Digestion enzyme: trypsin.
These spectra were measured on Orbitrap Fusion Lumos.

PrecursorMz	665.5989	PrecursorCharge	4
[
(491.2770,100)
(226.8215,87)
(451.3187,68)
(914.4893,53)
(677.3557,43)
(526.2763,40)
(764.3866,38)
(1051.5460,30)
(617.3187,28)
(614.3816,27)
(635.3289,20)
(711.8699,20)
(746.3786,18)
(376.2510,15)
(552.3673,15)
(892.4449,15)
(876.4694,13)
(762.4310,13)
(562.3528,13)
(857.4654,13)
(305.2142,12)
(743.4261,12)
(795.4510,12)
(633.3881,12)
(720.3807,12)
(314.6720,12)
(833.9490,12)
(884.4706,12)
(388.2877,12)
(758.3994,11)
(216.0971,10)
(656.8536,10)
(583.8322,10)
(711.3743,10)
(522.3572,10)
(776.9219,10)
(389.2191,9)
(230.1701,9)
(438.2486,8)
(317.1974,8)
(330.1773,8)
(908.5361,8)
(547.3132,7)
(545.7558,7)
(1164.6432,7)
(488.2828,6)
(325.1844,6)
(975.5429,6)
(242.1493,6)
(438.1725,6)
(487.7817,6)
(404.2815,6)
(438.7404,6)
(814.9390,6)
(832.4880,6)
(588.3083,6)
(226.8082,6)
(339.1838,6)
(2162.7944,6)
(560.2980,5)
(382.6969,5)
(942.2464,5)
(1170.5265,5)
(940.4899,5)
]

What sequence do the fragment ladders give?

Taking the precursor at m/z 665.5989 with its charge of 4+, we get a neutral mass of 2658.366 Da.

y ladder from the C-terminus, baseline water + proton = 19.018:
y1 451.3187: +432.3009 = K(+304.21)
y2 614.3816: +163.0629 = Y
y3 743.4261: +129.0445 = E
y4 857.4654: +114.0393 = N
y5 914.4893: +57.0239 = G
y6 1051.5460: +137.0567 = H
The gap from the last y ion to the whole peptide (MH+) is 1607.83, which corresponds to a gap, left open

Start at 1.007 (a proton) and follow the b series from the N-terminus:
b1 376.2510: +375.2437 = A with the terminal +304.21
b2 491.2770: +115.0260 = D
b3 677.3557: +186.0787 = W
b4 764.3866: +87.0309 = S
b5 892.4449: +128.0583 = Q

Across the two ladders, b 892.4449 to the complement of y 1051.5460: 716.39 = a gap, left open

These steps get as far as (tmtpro)-ADWSQ[716.39 Da]HGNEYK(tmtpro), leaving the gaps open.

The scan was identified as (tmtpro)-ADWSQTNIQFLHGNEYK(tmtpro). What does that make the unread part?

The gap of 716.39 is TNIQFL, calculated 716.386.
The peptide's calculated mass is 2658.369 Da.

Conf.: confident
Labelled peaks: b2 (491.28); y1 (451.32); y5 (914.49); b3 (677.36); y6(2+) (526.28); b4 (764.39); y6 (1051.55); y2 (614.38); y9-17(2+) (711.87); b4-18 (746.38); b1 (376.25); b5 (892.44); y4 (857.47); whole tag (305.21); y3 (743.43); y9(2+) (720.38); y11(2+) (833.95); y12(2+) (884.47); SQ internal (216.10); y9-18(2+) (711.37); y10(2+) (776.92); IQF internal (389.22); IQ internal (242.15); HGNE internal (438.17)